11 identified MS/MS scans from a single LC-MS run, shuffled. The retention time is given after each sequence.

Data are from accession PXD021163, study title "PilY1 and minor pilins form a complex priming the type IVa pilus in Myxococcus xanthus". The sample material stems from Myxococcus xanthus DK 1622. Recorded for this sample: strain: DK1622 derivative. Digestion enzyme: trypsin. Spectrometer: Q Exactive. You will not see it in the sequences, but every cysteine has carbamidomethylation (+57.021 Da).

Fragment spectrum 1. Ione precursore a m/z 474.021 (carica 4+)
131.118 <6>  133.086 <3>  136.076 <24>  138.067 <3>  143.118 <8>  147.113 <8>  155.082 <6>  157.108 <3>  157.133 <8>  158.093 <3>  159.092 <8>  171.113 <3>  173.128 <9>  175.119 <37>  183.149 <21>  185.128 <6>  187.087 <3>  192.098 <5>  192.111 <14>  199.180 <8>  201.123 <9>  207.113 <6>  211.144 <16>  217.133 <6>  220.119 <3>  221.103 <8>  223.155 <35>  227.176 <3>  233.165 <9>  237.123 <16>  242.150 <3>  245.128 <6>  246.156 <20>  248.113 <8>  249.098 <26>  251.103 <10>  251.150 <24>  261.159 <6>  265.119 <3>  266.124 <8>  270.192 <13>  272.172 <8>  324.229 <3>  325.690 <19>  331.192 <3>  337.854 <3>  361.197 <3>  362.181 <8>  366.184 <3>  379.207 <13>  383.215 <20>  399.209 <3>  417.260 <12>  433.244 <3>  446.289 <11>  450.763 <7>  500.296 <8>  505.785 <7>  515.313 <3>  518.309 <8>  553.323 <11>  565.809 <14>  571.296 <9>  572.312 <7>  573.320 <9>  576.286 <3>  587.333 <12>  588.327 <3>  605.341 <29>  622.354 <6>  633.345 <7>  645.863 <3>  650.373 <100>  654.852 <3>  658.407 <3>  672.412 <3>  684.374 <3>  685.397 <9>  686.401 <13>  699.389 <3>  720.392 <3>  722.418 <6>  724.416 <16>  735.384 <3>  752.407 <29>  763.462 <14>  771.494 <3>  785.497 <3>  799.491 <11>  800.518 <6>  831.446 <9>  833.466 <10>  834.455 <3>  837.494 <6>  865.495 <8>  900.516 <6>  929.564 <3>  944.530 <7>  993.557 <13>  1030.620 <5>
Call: RIFTSFLQHIPGIHAR
Posterior probability: 99%
Identified fragments: 650.373 -> y6+ | 175.119 -> y1+ | 223.155 -> int(HI-CO) | 605.341 -> b5+ | 752.407 -> b6+ | 251.150 -> int(HI) | 183.149 -> int(IP-CO) | 383.215 -> y3+ | 246.156 -> y2+ | 325.690 -> y6++ | 211.144 -> int(IP) | 724.416 -> a6+ | 565.809 -> b9++ | 192.111 -> y3++ | 763.462 -> y7+ | 993.557 -> b8+ | 379.207 -> int(LQH) | 270.192 -> b2+ | 587.333 -> b5-H2O+ | 417.260 -> b3+ | 553.323 -> y5+ | 233.165 -> int(IF-CO) | 865.495 -> b7+ | 500.296 -> b4-H2O+ | 266.124 -> int(QH) | 518.309 -> b4+ | 143.118 -> int(GI-CO) | 450.763 -> y8++ | 633.345 -> y6-NH3+ | 837.494 -> a7+ | 622.354 -> b10++ | 900.516 -> y8+ | 261.159 -> int(IF) | 155.082 -> int(PG) | 699.389 -> b12++ | 158.093 -> y1-NH3+ | 157.108 -> y1-H2O+ | 171.113 -> int(GI) | 242.150 -> int(LQ) | 735.384 -> b6-NH3+
RT: 68.7 min

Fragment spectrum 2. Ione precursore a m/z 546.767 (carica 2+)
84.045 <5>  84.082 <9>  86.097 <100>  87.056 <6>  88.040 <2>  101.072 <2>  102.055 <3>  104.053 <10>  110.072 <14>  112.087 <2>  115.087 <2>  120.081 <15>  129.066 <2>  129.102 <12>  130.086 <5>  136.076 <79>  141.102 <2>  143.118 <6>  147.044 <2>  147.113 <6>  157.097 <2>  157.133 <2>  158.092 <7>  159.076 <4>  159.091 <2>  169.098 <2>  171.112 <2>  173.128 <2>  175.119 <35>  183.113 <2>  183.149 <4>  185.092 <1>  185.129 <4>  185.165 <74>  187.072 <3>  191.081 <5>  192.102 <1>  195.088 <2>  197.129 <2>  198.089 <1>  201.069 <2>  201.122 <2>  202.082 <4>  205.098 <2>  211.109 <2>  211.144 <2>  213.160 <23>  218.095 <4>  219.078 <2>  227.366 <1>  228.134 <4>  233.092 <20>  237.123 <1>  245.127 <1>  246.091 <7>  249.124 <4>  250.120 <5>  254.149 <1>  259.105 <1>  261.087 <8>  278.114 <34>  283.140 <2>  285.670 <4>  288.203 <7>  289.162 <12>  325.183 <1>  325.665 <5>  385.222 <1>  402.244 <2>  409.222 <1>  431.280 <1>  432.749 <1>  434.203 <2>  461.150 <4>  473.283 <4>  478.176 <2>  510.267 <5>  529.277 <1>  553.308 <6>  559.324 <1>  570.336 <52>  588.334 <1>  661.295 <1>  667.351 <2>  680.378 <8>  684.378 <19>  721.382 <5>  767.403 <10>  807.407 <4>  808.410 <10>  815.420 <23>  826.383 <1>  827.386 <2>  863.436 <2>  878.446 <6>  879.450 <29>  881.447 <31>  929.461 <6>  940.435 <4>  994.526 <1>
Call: YNMNPANIR
Posterior probability: 99%
Identified fragments: 86.097 -> imm(L/I) | 136.076 -> imm(Y) | 570.336 -> y5+ | 175.119 -> y1+ | 278.114 -> b2+ | 815.420 -> y7+ | 684.378 -> y6+ | 104.053 -> imm(M) | 261.087 -> b2-NH3+ | 246.091 -> int(NM) | 288.203 -> y2+ | 158.092 -> y1-NH3+ | 553.308 -> y5-NH3+ | 929.461 -> y8+ | 87.056 -> imm(N) | 250.120 -> a2+ | 285.670 -> y5++ | 228.134 -> int(NI) | 218.095 -> int(NM-CO) | 473.283 -> y4+ | 283.140 -> int(NPA) | 169.098 -> int(PA) | 667.351 -> y6-NH3+ | 141.102 -> int(PA-CO) | 402.244 -> y3+ | 112.087 -> imm(R-NH3) | 385.222 -> y3-NH3+
Likely interfering peptide: VINSGLTAYR (2+), giving 213.160 -> b2+ | 409.222 -> y3+ | 510.267 -> y4+ | 767.403 -> y7+ | 881.447 -> y8+ | 994.526 -> y9+
RT: 35.0 min

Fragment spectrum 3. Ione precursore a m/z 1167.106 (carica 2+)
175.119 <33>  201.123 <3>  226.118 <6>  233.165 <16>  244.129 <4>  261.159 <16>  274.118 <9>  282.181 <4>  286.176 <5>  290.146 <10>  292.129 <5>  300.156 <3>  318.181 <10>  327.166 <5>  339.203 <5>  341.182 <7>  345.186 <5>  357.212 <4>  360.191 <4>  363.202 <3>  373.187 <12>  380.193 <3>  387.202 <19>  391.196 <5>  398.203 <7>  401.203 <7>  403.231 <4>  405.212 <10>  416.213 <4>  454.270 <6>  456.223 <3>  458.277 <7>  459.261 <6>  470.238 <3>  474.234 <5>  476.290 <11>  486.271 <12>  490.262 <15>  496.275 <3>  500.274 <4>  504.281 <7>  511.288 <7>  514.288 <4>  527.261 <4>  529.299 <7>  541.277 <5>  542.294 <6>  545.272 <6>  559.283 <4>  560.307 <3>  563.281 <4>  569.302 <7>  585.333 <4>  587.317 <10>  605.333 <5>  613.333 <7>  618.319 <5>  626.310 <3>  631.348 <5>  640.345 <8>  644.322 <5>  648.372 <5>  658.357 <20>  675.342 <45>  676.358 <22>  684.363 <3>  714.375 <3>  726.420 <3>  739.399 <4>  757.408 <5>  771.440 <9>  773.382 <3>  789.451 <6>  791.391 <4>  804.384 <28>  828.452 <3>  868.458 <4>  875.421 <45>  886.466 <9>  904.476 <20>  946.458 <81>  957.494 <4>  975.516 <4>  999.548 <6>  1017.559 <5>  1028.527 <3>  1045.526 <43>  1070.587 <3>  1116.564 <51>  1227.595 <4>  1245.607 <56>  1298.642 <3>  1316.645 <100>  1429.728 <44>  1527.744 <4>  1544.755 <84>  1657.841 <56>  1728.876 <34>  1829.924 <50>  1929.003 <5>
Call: LFGSVTALDIAEAVAAEGQSIDR
Posterior probability: 99%
Identified fragments: 1316.645 -> y13+ | 1544.755 -> y15+ | 946.458 -> y9+ | 1245.607 -> y12+ | 1657.841 -> y16+ | 1116.564 -> y11+ | 1829.924 -> y18+ | 675.342 -> y6+ | 875.421 -> y8+ | 1429.728 -> y14+ | 1045.526 -> y10+ | 1728.876 -> y17+ | 175.119 -> y1+ | 804.384 -> y7+ | 658.357 -> b7-H2O+ | 904.476 -> b9+ | 387.202 -> b4-H2O+ | 233.165 -> a2+ | 261.159 -> b2+ | 490.262 -> y4+ | 486.271 -> b5-H2O+ | 476.290 -> a5+ | 290.146 -> y2+ | 318.181 -> b3+ | 587.317 -> b6-H2O+ | 405.212 -> b4+ | 886.466 -> b9-H2O+ | 771.440 -> b8-H2O+ | 274.118 -> int(FGS-H2O) | 401.203 -> int(TALD) | 504.281 -> b5+ | 226.118 -> int(GSV-H2O) | 999.548 -> b10-H2O+ | 789.451 -> b8+ | 1929.003 -> y19+ | 1017.559 -> b10+ | 391.196 -> int(FGSV) | 618.319 -> y5+ | 286.176 -> int(TAL) | 292.129 -> int(FGS) | 605.333 -> b6+ | 403.231 -> y3+ | 1227.595 -> y12-H2O+ | 244.129 -> int(GSV) | 300.156 -> int(ALD) | 1070.587 -> b11-H2O+ | 201.123 -> int(VT) | 1298.642 -> y13-H2O+
RT: 119.3 min

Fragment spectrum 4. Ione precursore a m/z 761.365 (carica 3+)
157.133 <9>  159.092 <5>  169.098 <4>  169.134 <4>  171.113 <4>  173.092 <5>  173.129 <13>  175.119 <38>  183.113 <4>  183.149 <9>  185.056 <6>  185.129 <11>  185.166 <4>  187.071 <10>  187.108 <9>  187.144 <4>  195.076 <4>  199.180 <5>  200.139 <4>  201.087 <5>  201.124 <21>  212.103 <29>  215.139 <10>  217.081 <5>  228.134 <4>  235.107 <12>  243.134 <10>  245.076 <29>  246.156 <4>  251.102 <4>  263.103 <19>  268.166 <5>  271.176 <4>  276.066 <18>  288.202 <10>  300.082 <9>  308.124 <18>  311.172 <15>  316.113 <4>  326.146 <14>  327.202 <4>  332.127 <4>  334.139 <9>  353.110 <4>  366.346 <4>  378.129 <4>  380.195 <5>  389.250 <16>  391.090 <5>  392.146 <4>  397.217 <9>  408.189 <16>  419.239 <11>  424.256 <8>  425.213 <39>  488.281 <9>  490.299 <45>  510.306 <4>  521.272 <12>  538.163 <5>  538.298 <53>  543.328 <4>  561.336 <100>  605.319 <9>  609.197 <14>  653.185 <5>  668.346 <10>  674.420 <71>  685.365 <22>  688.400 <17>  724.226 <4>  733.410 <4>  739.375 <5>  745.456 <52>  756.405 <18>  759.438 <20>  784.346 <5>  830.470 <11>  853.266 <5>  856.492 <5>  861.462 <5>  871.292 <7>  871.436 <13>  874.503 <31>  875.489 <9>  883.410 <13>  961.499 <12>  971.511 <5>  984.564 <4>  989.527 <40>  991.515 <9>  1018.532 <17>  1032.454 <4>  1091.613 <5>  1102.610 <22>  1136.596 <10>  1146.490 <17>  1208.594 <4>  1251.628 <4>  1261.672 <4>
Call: NPNVIFADCDFDEALATTLR
Posterior probability: 99%
Identified fragments: 561.336 -> y5+ | 674.420 -> y6+ | 538.298 -> b5+ | 745.456 -> y7+ | 490.299 -> y4+ | 989.527 -> y9+ | 425.213 -> b4+ | 175.119 -> y1+ | 874.503 -> y8+ | 245.076 -> int(DE) | 212.103 -> b2+ | 685.365 -> b6+ | 263.103 -> int(DF) | 756.405 -> b7+ | 276.066 -> int(DC) | 1146.490 -> b10+ | 389.250 -> y3+ | 408.189 -> b4-NH3+ | 311.172 -> int(PNV) | 326.146 -> b3+ | 871.436 -> b8+ | 521.272 -> b5-NH3+ | 235.107 -> int(DF-CO) | 185.129 -> int(AL) | 215.139 -> int(TL) | 187.071 -> int(AD) | 668.346 -> b6-NH3+ | 288.202 -> y2+ | 1136.596 -> y10+ | 397.217 -> a4+ | 157.133 -> int(AL-CO) | 334.139 -> int(FAD) | 424.256 -> int(PNVI) | 391.090 -> int(DCD) | 856.492 -> y8-H2O+ | 538.163 -> int(DCDF) | 739.375 -> b7-NH3+ | 217.081 -> int(DE-CO) | 971.511 -> y9-H2O+ | 173.092 -> int(AT) | 201.087 -> int(EA) | 392.146 -> int(FDE) | 378.129 -> int(DFD) | 271.176 -> y2-NH3+ | 543.328 -> y5-H2O+ | 316.113 -> int(DEA) | 510.306 -> a5+ | 327.202 -> int(NVI) | 195.076 -> b2-NH3+ | 1251.628 -> y11+ | 187.144 -> int(TL-CO)
RT: 101.3 min

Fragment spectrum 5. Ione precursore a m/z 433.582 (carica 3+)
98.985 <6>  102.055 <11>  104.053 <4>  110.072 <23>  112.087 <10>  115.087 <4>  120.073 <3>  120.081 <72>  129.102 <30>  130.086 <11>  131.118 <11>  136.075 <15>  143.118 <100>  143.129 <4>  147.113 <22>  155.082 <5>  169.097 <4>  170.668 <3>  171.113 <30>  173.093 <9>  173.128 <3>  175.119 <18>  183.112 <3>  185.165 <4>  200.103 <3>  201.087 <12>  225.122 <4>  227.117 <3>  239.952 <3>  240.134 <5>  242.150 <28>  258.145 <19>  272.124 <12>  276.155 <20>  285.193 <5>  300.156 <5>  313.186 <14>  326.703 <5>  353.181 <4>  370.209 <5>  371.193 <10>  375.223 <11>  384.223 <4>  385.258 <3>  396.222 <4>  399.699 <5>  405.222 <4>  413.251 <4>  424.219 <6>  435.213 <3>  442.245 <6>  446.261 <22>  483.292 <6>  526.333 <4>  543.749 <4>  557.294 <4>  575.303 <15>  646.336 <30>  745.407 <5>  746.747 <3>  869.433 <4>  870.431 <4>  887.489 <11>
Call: GIIQAAVAEAVEK
Posterior probability: 99%
Identified fragments: 143.118 -> a2+ | 129.102 -> y1-H2O+ | 646.336 -> y6+ | 171.113 -> b2+ | 242.150 -> int(IQ) | 446.261 -> y4+ | 147.113 -> y1+ | 276.155 -> y2+ | 258.145 -> y2-H2O+ | 575.303 -> y5+ | 313.186 -> int(IQA) | 201.087 -> int(AE) | 272.124 -> int(AEA) | 887.489 -> y9+ | 102.055 -> imm(E) | 130.086 -> y1-NH3+ | 375.223 -> y3+ | 371.193 -> int(AVAE) | 173.093 -> int(AE-CO) | 483.292 -> b5+ | 745.407 -> y7+ | 300.156 -> int(VAE) | 370.209 -> int(QAAV) | 557.294 -> y5-H2O+ | 384.223 -> int(IQAA) | 200.103 -> int(QA)
RT: 71.8 min

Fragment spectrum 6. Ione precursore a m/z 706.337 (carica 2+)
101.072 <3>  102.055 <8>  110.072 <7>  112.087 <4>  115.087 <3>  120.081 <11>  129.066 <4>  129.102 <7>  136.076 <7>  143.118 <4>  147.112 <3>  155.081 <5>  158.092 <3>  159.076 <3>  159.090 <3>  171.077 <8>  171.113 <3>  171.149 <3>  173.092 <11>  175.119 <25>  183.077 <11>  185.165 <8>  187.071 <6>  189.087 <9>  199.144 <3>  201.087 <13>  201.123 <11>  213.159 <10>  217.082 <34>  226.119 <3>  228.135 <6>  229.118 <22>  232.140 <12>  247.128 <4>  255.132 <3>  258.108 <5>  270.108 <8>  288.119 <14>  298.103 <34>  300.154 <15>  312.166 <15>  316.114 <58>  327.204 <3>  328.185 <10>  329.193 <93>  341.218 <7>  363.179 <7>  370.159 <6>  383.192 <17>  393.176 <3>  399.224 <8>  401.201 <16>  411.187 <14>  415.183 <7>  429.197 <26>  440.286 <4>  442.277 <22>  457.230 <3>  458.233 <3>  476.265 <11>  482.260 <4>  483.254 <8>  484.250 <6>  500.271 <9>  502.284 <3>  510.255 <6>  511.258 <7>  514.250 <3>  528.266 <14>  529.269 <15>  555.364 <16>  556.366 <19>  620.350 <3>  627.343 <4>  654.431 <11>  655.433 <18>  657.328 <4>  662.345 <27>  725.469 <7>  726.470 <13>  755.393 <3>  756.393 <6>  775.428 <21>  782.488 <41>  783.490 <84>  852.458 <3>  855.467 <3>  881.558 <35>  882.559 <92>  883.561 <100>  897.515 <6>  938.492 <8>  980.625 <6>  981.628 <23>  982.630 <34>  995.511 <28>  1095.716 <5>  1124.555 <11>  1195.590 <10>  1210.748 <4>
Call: TDAEGYIWLMGR
Posterior probability: 99%
Identified fragments: 217.082 -> b2+ | 995.511 -> y8+ | 662.345 -> y5+ | 175.119 -> y1+ | 775.428 -> y6+ | 288.119 -> b3+ | 232.140 -> y2+ | 476.265 -> y4+ | 1124.555 -> y9+ | 1195.590 -> y10+ | 189.087 -> a2+ | 102.055 -> imm(E) | 938.492 -> y7+ | 270.108 -> b3-H2O+ | 363.179 -> y3+ | 136.076 -> imm(Y) | 112.087 -> imm(R-NH3) | 158.092 -> y1-NH3+ | 159.090 -> imm(W)
Likely interfering peptide: EADLVVGAVLIPGR (2+), giving 201.087 -> b2+ | 316.114 -> b3+ | 329.193 -> y3+ | 429.197 -> b4+ | 442.277 -> y4+ | 528.266 -> b5+ | 555.364 -> y5+ | 654.431 -> y6+ | 725.469 -> y7+ | 755.393 -> b8+ | 782.488 -> y8+ | 881.558 -> y9+ | 980.625 -> y10+
RT: 80.8 min

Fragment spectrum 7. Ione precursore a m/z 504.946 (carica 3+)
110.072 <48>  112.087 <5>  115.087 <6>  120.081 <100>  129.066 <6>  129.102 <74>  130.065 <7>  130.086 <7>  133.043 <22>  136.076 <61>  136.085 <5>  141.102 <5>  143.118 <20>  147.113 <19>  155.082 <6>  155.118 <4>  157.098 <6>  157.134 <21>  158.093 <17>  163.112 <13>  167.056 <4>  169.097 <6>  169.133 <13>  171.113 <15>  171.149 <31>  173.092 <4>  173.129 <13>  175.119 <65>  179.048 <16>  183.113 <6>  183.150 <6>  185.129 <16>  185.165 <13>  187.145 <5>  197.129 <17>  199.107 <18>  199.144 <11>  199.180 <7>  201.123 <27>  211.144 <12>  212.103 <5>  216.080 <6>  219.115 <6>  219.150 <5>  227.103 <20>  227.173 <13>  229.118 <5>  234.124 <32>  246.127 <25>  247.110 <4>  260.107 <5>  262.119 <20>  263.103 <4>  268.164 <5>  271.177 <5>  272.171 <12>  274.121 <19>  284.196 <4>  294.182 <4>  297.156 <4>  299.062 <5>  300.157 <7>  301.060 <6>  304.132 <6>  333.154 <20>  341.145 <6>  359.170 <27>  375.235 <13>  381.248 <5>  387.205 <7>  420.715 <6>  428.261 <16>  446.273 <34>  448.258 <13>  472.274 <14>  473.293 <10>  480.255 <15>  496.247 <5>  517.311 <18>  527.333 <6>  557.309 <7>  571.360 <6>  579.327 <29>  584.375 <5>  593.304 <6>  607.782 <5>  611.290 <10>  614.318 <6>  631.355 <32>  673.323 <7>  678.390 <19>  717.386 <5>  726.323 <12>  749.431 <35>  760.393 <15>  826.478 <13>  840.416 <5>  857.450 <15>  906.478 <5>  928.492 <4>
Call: VVCIIAPENAASIR
Posterior probability: 99%
Identified fragments: 175.119 -> y1+ | 446.273 -> y4+ | 631.355 -> y6+ | 171.149 -> a2+ | 359.170 -> b3+ | 133.043 -> imm(C(cam)) | 517.311 -> y5+ | 158.093 -> y1-NH3+ | 428.261 -> y4-H2O+ | 760.393 -> y7+ | 857.450 -> y8+ | 375.235 -> y3+ | 199.144 -> b2+ | 387.205 -> int(CII) | 341.145 -> int(PEN) | 420.715 -> y8-NH3++ | 614.318 -> y6-NH3+ | 840.416 -> y8-NH3+ | 271.177 -> y2-NH3+ | 112.087 -> imm(R-NH3) | 928.492 -> y9+
Likely interfering peptide: NFAVVAFSR (2+), giving 262.119 -> b2+ | 333.154 -> b3+ | 480.255 -> y4+ | 579.327 -> y5+ | 678.390 -> y6+ | 749.431 -> y7+
RT: 59.1 min

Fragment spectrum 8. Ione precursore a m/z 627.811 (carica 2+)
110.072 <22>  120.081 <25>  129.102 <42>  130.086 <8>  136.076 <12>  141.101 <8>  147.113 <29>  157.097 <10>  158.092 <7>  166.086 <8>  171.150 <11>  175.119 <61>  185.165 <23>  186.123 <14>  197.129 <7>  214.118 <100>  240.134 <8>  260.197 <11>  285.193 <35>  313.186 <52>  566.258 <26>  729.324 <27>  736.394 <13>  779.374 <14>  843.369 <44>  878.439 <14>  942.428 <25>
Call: GGVVVNYGAM[+15.9949]SGK
Posterior probability: 99%
Identified fragments: 214.118 -> b3+ | 313.186 -> b4+ | 843.369 -> y8+ | 129.102 -> y1-H2O+ | 285.193 -> a4+ | 147.113 -> y1+ | 729.324 -> y7+ | 566.258 -> y6+ | 942.428 -> y9+ | 186.123 -> a3+ | 878.439 -> y9-CH4SO+ | 136.076 -> imm(Y) | 157.097 -> int(GV) | 130.086 -> y1-NH3+
RT: 25.9 min

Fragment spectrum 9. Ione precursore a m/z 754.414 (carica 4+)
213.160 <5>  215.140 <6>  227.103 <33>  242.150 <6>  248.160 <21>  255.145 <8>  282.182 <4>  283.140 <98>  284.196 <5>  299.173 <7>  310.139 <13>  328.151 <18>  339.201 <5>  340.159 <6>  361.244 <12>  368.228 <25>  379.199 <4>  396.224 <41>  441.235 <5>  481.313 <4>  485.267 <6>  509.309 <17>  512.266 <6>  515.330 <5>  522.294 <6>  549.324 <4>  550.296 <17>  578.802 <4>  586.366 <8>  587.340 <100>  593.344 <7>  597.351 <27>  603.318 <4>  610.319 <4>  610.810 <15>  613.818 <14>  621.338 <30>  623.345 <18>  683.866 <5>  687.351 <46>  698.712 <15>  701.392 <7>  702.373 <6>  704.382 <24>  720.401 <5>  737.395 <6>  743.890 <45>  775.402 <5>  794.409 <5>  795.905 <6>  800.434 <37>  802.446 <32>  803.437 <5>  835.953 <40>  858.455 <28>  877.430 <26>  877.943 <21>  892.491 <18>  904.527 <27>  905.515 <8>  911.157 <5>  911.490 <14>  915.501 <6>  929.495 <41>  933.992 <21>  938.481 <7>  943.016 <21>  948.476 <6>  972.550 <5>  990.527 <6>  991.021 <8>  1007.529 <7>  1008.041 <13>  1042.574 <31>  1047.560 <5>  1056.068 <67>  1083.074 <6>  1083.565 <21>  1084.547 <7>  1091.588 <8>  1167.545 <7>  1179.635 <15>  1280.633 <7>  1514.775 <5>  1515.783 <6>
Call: LGLPGGAGPLAPETLALLFAADRTDHLTAR
Posterior probability: 99%
Identified fragments: 283.140 -> int(PGGA) | 1056.068 -> y19++ | 687.351 -> y12++ | 743.890 -> y13++ | 835.953 -> y15++ | 800.434 -> y14++ | 904.527 -> b11+ | 597.351 -> y5+ | 704.382 -> y19+++ | 943.016 -> y17++ | 892.491 -> y16++ | 623.345 -> b8+ | 328.151 -> int(PET) | 613.818 -> y11++ | 911.490 -> y27+++ M+1 | 310.139 -> int(PET-H2O) | 1091.588 -> y20++ | 1007.529 -> y18++ | 1084.547 -> y9+ | 299.173 -> y5++ | 340.159 -> int(PGGAG) | 485.267 -> y8++ | 1083.074 -> y20-NH3++ | 441.235 -> int(PETL) | 720.401 -> b9+ | 1047.560 -> y19-NH3++ | 911.157 -> y27+++ | 339.201 -> int(AGPL) | 284.196 -> b3+ | 282.182 -> int(PLA)
Likely interfering peptide: STWNFHLGGEYGITDALQVR (3+), giving 515.330 -> y4+ | 586.366 -> y5+ | 701.392 -> y6+ | 802.446 -> y7+ | 972.550 -> y9+
RT: 114.4 min

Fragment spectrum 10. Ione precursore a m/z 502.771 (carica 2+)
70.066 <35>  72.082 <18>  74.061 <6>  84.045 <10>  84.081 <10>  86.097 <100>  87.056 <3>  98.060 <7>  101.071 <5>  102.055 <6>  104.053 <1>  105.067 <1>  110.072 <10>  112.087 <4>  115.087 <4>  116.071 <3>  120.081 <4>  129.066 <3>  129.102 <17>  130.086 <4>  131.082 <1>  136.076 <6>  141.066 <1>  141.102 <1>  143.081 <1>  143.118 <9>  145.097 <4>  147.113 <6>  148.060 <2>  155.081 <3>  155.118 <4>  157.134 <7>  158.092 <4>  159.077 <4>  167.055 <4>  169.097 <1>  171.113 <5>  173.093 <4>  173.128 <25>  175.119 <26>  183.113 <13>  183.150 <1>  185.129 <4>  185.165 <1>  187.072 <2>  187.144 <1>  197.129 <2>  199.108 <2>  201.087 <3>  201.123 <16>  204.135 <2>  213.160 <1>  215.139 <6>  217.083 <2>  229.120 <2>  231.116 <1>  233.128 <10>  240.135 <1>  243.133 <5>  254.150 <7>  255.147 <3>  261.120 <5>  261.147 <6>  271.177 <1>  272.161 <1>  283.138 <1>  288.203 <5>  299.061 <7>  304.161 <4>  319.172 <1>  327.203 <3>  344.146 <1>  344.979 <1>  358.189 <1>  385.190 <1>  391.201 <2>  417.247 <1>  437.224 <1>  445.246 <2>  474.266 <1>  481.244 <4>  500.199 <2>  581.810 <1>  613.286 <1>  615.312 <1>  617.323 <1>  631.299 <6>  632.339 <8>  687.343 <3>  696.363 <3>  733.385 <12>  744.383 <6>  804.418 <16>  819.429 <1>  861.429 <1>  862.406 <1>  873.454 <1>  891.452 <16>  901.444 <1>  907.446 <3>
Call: LSATQSLER
Posterior probability: 99%
Identified fragments: 86.097 -> imm(L/I) | 175.119 -> y1+ | 173.128 -> a2+ | 891.452 -> y8+ | 804.418 -> y7+ | 201.123 -> b2+ | 183.113 -> b2-H2O+ | 733.385 -> y6+ | 84.045 -> imm(E-H2O) | 632.339 -> y5+ | 254.150 -> b3-H2O+ | 215.139 -> int(LE-CO) | 74.061 -> imm(T) | 102.055 -> imm(E) | 243.133 -> int(LE) | 101.071 -> imm(Q) | 145.097 -> int(AT-CO) | 158.092 -> y1-NH3+ | 112.087 -> imm(R-NH3) | 304.161 -> y2+ | 173.093 -> int(AT) | 159.077 -> int(SA) | 155.081 -> int(AT-H2O) | 131.082 -> int(SA-CO) | 358.189 -> y6-H2O++ | 141.066 -> int(SA-H2O) | 272.161 -> b3+ | 615.312 -> y5-NH3+ | 417.247 -> y3+ | 873.454 -> y8-H2O+ | 437.224 -> y8-H2O++
RT: 22.3 min

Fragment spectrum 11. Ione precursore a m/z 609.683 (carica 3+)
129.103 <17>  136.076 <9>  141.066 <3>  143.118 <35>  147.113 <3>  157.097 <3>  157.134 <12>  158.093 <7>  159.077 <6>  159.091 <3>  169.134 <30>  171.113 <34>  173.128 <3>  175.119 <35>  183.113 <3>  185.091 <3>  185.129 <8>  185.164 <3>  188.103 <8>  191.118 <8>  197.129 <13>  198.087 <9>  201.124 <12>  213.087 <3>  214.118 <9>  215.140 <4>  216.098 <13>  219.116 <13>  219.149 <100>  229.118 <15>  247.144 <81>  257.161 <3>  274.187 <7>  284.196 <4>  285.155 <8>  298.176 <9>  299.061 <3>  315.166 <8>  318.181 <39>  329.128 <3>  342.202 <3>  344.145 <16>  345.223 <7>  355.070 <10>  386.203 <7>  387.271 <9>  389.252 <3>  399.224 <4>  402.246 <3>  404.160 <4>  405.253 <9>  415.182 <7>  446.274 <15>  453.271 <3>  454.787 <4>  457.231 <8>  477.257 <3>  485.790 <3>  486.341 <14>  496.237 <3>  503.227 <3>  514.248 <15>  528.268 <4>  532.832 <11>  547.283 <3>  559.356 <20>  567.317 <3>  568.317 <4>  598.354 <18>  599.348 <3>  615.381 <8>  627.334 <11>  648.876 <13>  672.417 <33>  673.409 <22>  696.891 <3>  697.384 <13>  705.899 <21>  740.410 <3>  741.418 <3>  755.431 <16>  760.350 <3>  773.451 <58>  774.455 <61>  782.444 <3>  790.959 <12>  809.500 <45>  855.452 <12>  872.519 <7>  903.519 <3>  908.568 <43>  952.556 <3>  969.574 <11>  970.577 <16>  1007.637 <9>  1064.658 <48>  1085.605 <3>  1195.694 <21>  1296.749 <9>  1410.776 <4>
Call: VFAVNTMGVVHLLTAVR
Posterior probability: 99%
Identified fragments: 219.149 -> a2+ | 247.144 -> b2+ | 1064.658 -> y10+ | 809.500 -> y7+ | 908.568 -> y8+ | 318.181 -> b3+ | 175.119 -> y1+ | 143.118 -> int(AV-CO) | 171.113 -> int(AV) | 1195.694 -> y11+ | 705.899 -> y13++ | 559.356 -> y5+ | 598.354 -> y11++ | 129.103 -> int(GV-CO) | 755.431 -> y14++ | 446.274 -> y4+ | 216.098 -> int(NT) | 697.384 -> y13-NH3++ | 648.876 -> y12++ | 197.129 -> int(LT-H2O) | 532.832 -> y10++ | 1007.637 -> y9+ | 198.087 -> int(NT-H2O) | 1296.749 -> y12+ | 405.253 -> y7++ | 214.118 -> int(VN) | 188.103 -> int(NT-CO) | 285.155 -> int(AVN) | 315.166 -> int(VNT) | 274.187 -> y2+ | 386.203 -> int(AVNT) | 345.223 -> y3+ | 158.093 -> y1-NH3+ | 404.160 -> int(NTMG) | 454.787 -> y8++ | 1410.776 -> y13+ | 215.140 -> int(LT) | 157.097 -> int(GV) | 782.444 -> y15-NH3++ | 257.161 -> y2-NH3+ | 696.891 -> y13-H2O++
RT: 101.3 min